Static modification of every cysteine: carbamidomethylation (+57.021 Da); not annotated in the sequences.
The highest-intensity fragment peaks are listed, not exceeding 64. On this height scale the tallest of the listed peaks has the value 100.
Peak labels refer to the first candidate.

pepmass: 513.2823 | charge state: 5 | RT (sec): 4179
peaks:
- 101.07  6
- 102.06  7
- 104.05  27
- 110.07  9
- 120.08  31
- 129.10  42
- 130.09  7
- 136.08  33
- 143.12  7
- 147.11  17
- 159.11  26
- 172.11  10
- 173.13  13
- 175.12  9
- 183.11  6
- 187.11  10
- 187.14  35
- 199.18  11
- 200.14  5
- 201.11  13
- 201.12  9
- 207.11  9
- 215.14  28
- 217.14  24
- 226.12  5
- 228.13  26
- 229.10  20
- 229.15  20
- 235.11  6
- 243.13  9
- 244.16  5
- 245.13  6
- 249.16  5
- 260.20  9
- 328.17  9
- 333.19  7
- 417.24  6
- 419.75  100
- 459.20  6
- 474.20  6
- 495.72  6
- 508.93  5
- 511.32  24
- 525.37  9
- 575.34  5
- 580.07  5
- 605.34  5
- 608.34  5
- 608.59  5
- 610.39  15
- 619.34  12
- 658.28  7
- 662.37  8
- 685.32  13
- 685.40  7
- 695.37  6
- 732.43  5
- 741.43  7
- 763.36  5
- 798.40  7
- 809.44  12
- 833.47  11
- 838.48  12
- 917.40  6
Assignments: 147.11: y_1 +K | 619.34: y_6 | 732.43: y_7 +I | 833.47: y_8 +T | 417.24: y_8^2 | 245.13: b_2 +MI | 129.10: y_1-H2O | 130.09: y_1-NH3 | 187.11: y_2-NH3 | 217.14: a_2 | 101.07: imm. Q | 102.06: imm. E | 104.05: imm. M
Best hit: MIESLTKDKVQAGDVITIDKATGK via the M+1 peak 55%; else anything else 45%
Observed mass: 2561.375 Da (M+1 peak)

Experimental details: The sample derives from Homo sapiens. Cell proteome digests analysed on a Q Exactive Plus, either as one unfractionated run or after strong cation exchange (SCX) peptide fractionation. The protease here was trypsin. The peptide ions were fragmented by HCD.